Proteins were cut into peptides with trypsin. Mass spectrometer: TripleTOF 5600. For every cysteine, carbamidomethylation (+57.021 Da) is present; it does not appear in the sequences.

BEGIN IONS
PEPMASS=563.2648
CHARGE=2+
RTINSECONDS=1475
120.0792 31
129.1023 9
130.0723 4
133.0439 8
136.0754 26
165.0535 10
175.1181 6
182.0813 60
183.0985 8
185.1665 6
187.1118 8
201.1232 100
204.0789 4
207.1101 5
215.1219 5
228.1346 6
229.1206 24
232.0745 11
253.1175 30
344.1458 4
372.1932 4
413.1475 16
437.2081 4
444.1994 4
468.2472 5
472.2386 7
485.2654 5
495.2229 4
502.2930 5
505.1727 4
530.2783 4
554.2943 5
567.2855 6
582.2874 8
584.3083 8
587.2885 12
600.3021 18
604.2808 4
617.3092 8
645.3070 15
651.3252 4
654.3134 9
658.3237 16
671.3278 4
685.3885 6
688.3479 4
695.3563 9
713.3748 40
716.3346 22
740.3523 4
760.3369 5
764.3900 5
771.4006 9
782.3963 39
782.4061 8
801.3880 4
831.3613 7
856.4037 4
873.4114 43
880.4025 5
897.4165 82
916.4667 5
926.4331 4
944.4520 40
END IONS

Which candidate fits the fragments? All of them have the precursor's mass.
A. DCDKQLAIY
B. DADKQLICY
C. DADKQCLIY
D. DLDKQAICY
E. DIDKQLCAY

It's E: DIDKQLCAY.

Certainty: 99%
Labelled peaks:
182.0813	y1 +Y
253.1175	y2 +A
413.1475	y3 +C
782.3963	y6 +KQL
897.4165	y7 +D
229.1206	b2 +DI
344.1458	b3 +D
472.2386	b4 +K
600.3021	b5 +Q
713.3748	b6 +L
873.4114	b7 +C
437.2081	b7++
944.4520	b8 +A
880.4025	y7-NH3
582.2874	b5-H2O
856.4037	b7-NH3
926.4331	b8-H2O
201.1232	a2
685.3885	a6
204.0789	int(CA-CO)
232.0745	int(CA)
530.2783	int(KQLC)
133.0439	immonium C(cam)
136.0754	immonium Y